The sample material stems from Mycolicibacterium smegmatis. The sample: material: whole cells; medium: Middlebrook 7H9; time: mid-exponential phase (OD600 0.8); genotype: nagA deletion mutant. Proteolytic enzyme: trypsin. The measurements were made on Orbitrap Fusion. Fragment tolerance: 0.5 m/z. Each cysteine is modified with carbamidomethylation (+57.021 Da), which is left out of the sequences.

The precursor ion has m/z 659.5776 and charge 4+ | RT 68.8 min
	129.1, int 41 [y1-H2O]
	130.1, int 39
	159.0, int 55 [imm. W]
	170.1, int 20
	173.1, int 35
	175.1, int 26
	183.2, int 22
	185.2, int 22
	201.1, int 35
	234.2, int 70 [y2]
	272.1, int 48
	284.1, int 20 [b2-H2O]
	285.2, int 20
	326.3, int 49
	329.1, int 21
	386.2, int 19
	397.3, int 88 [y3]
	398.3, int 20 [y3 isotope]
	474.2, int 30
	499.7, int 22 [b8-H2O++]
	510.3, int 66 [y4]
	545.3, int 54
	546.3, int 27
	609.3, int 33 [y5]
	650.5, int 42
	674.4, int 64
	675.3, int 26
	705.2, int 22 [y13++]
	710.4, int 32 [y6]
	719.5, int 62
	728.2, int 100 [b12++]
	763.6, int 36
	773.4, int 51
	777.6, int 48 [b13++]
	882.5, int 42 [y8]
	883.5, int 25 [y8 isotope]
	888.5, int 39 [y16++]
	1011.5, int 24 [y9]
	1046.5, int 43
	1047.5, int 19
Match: WDEDGEKRIPLDVAEGDTVIYSK (prob. 0.99)
PTMs: none | Elemental formula: C116H179N29O41 | Calculated mass: 2634.2813 Da | Explained intensity: 48% | Cleavages seen: 11 of 22 | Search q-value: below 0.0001 | Organism: Mycolicibacterium smegmatis